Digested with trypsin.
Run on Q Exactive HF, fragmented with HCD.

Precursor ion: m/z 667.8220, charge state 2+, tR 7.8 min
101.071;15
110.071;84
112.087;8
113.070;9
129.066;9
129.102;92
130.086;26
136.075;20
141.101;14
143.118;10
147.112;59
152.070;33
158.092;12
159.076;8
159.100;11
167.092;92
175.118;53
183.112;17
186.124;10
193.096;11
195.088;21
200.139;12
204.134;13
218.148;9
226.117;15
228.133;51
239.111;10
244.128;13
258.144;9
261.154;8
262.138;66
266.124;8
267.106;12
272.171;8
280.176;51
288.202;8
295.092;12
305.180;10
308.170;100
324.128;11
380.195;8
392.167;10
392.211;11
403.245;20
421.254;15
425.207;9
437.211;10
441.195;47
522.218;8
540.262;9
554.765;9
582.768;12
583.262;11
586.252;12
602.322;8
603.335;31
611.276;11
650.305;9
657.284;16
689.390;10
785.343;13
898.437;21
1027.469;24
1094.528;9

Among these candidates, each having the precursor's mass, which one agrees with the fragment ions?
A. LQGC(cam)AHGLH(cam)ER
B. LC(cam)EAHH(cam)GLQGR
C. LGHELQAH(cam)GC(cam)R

C

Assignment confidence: very likely
Fragment ions: 175.118 y1, 392.167 y3, 586.252 y4, 657.284 y5, 785.343 y6, 898.437 y7, 1027.469 y8, 582.768 y9²⁺, 611.276 y10²⁺, 308.170 b3, 437.211 b4, 158.092 y1-NH3, 143.118 a2, 280.176 a3, 324.128 internal GHE, 101.071 immonium Q, 110.071 immonium H, 112.087 immonium R-NH3